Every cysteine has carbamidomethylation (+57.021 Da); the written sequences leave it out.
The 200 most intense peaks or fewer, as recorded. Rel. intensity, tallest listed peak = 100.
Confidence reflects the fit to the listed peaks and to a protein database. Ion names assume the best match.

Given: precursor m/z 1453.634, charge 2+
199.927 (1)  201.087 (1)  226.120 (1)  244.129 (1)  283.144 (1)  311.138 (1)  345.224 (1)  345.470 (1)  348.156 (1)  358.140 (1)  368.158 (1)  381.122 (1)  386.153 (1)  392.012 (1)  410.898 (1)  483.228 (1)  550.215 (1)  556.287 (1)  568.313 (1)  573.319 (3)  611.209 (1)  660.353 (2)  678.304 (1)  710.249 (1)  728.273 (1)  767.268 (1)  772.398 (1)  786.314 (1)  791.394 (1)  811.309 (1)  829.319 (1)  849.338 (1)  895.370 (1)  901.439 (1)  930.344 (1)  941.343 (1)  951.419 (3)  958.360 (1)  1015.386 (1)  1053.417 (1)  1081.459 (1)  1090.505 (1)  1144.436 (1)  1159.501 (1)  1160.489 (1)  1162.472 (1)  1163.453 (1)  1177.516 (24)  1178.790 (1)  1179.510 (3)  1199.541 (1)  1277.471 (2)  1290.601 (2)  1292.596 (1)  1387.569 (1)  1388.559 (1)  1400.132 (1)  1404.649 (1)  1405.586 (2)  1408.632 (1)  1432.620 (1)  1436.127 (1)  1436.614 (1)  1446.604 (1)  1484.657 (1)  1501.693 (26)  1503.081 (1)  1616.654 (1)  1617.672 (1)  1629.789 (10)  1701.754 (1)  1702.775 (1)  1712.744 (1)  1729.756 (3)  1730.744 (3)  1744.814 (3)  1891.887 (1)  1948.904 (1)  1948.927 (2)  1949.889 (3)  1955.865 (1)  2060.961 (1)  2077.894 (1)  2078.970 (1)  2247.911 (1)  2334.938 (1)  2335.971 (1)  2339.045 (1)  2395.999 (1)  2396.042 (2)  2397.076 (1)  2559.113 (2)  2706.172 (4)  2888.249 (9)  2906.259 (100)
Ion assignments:
b2 201.09
internal-DK 244.13
internal-FY-CO 283.14
internal-FY 311.14
y3 345.22
b3 348.16
internal-FYG 368.16
internal-YGC 381.12
y5-NH3 556.29
y5 573.32
y6 660.35
b6 728.27
y7 791.39
b7-H2O 811.31
b7 829.32
y8 951.42
b8 958.36
b9 1015.39
b10-H2O 1144.44
y10-H2O 1159.50
y10-NH3 1160.49
y10 1177.52
b11 1277.47
y11 1290.60
b12-H2O 1387.57
b12-NH3 1388.56
y12 1404.65
b12 1405.59
y13-NH3 1484.66
y13 1501.69
b14 1616.65
y14 1629.79
a15 1701.75
b15-NH3 1712.74
b15 1729.76
y15 1744.81
y16 1891.89
y17 1948.90
b17 1955.87
y20 2339.05
y21 2396.04
y22 2559.11
y23 2706.17
parent 2906.26
First choice: AEFYGCTEGFDKPNIPECMSPMGLR
Confidence: very high, 99%
Modifications: only the fixed ones; Chemical formula: C125H188N32O40S4; Calculated mass: 2905.2543 Da

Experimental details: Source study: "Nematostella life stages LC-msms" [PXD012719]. The sample is from Nematostella vectensis. For digestion, trypsin was used. The instrument in this experiment was Q Exactive. Where isotope peaks gave a fragment's charge, it was converted to its singly charged m/z.